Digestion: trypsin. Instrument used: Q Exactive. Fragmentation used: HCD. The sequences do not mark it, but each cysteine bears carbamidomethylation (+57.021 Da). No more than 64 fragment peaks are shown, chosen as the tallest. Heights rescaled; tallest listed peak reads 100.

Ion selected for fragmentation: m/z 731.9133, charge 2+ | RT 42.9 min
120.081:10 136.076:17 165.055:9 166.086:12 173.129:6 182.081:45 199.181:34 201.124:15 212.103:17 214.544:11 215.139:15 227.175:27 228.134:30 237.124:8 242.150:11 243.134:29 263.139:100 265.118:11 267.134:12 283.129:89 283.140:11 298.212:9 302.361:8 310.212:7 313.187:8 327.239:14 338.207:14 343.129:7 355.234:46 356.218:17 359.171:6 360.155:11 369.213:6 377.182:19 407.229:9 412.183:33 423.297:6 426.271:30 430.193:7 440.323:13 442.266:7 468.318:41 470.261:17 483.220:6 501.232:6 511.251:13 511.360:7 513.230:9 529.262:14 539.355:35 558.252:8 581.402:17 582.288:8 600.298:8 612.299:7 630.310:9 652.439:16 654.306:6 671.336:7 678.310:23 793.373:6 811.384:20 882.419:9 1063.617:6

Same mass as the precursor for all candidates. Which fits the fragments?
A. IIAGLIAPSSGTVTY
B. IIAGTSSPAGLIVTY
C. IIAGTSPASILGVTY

Pick A, IIAGLIAPSSGTVTY.

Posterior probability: 99%
What each peak is: 182.081 y1; 283.129 y2; 811.384 y8; 882.419 y9; 227.175 b2; 298.212 b3; 355.234 b4; 468.318 b5; 581.402 b6; 652.439 b7; 265.118 y2-H2O; 793.373 y8-H2O; 1063.617 b12-H2O; 199.181 a2; 327.239 a4; 440.323 a5; 242.150 internal IAG; 369.213 internal IAPS; 430.193 internal PSSGT; 529.262 internal PSSGTV; 136.076 imm. Y